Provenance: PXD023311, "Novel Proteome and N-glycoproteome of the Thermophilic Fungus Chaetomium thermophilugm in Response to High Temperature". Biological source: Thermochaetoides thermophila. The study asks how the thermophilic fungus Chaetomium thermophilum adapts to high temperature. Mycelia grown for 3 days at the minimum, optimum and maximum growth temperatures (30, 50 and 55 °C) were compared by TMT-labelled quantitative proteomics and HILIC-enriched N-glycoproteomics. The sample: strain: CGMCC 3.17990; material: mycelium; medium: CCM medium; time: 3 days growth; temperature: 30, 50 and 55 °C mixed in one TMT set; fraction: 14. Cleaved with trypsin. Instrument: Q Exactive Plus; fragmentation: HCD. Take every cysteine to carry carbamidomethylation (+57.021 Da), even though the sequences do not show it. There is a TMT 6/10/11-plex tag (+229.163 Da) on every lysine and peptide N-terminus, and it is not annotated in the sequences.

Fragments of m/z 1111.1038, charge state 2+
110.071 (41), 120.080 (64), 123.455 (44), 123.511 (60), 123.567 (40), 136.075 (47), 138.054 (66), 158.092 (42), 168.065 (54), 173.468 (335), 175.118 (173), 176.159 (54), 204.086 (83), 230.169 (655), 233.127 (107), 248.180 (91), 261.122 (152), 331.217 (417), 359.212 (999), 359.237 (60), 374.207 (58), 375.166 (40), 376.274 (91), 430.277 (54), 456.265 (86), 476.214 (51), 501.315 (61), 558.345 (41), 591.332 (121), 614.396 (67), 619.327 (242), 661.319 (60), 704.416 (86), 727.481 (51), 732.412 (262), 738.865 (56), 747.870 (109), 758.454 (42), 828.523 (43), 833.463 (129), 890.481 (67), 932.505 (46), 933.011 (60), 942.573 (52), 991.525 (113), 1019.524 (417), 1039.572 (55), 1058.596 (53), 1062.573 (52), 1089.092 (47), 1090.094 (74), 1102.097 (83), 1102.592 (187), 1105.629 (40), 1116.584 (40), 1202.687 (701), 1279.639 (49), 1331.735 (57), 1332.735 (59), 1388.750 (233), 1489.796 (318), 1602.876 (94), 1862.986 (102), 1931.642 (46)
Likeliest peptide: EPYLTGEPYNTIIAAALR [confident]
Monoisotopic mass: 2220.1993 Da; Mass error: -2.8 ppm; Share of listed intensity explained: 80%; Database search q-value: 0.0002; Species: Chaetomium thermophilum; Residues the ladder does not order: A16-L17
Fragment matches:
110.071 41 none
120.080 64 none
123.455 44 none
123.511 60 none
123.567 40 none
136.075 47 imm. Y
138.054 66 none
158.092 42 y1-NH3
168.065 54 none
173.468 335 none
175.118 173 y1
176.159 54 none
204.086 83 none
230.169 655 intact tag
233.127 107 PY-CO internal
248.180 91 none
261.122 152 PY internal
331.217 417 a1
359.212 999 b1
359.237 60 y3
374.207 58 PYL internal
375.166 40 PYN internal
376.274 91 none
430.277 54 y4
456.265 86 b2
476.214 51 PYNT internal
501.315 61 y5
558.345 41 none
591.332 121 a3
614.396 67 y6
619.327 242 b3
661.319 60 PYLTGE internal
704.416 86 a4
727.481 51 y7
732.412 262 b4
738.865 56 none
747.870 109 none
758.454 42 none
828.523 43 y8
833.463 129 b5
890.481 67 b6
932.505 46 none
933.011 60 none
942.573 52 y9
991.525 113 a7
1019.524 417 b7
1039.572 55 none
1058.596 53 none
1062.573 52 none
1089.092 47 none
1090.094 74 none
1102.097 83 parent-H2O 2+
1102.592 187 parent-NH3 2+
1105.629 40 y10
1116.584 40 b8
1202.687 701 y11
1279.639 49 b9
1331.735 57 y12
1332.735 59 y12 isotope
1388.750 233 y13
1489.796 318 y14
1602.876 94 y15
1862.986 102 b15
1931.642 46 none